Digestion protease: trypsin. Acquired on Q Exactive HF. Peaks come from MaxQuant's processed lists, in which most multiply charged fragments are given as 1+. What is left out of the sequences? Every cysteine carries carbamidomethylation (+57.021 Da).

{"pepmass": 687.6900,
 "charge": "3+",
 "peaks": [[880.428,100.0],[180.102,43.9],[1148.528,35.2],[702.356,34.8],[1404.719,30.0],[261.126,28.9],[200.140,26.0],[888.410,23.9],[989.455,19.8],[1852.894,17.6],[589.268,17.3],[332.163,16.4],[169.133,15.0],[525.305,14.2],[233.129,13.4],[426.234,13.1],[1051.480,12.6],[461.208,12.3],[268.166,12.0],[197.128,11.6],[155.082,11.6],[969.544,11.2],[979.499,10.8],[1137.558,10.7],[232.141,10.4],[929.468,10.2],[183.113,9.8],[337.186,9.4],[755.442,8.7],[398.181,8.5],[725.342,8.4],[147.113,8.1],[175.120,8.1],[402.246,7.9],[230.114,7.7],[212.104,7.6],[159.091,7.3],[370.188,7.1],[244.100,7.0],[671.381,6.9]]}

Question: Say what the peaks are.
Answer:
- 880.428: y7
- 1404.719: y13
- 261.126: b2
- 332.163: b3
- 525.305: internal PGISAV
- 233.129: a2
- 426.234: internal PGISA
- 461.208: b4
- 268.166: b3-CH4SO
- 197.128: b2-CH4SO
- 979.499: y8
- 1137.558: y10
- 175.120: y1
- 402.246: y3

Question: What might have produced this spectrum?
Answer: LM[Oxidation]AEPVPGISAVPHEDNLR (good)

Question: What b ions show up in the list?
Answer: b2, b3 and b4.